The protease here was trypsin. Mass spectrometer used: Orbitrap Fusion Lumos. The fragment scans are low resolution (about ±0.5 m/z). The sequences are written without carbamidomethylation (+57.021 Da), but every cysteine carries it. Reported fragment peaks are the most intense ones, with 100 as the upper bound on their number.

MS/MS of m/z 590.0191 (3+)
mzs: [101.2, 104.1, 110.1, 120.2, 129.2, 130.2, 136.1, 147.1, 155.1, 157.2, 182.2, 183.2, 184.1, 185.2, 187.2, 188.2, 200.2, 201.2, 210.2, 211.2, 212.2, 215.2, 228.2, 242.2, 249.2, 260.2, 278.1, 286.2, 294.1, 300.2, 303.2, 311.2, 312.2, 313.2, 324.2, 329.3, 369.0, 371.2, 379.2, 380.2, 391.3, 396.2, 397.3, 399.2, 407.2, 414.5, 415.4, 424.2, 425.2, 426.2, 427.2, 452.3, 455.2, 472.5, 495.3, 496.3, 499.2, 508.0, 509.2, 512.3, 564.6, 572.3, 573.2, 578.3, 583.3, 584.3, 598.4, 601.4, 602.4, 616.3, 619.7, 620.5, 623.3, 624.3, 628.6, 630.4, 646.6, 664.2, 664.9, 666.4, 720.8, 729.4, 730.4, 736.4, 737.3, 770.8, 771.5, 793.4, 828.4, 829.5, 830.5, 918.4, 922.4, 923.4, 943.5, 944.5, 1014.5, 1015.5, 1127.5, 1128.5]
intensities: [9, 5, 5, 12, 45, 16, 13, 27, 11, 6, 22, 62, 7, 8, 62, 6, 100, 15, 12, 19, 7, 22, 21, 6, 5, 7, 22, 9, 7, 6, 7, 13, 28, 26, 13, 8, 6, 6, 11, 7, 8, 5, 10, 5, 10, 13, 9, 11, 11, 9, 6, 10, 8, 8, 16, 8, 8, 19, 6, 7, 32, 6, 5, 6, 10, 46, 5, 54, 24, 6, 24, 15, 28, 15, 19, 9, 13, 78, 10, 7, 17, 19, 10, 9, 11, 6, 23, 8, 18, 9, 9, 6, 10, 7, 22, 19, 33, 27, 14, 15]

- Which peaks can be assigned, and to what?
  M immonium = 104.1, y1-H2O = 129.2, y1 = 147.1, a2 = 200.2, b2 = 228.2, y2 = 278.1, b3 = 329.3, y3 = 391.3, b4-H2O = 424.2, y8 2+ = 472.5, y9 2+ = 508.0, y10 2+ = 564.6, y5-H2O = 583.3, y5 = 601.4, y5 isotope = 602.4, b6-H2O = 623.3, y11 2+ = 628.6, y12 2+ = 664.2, y6 = 729.4, y6 isotope = 730.4, b7-H2O = 736.4, y7 = 828.4, y7 isotope = 829.5, b9-H2O = 922.4, b9-H2O isotope = 923.4, y8 = 943.5, y9 = 1014.5, y9 isotope = 1015.5

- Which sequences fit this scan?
  QVTIAQLADVKPLLMK - 99%

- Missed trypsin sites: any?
  Zero.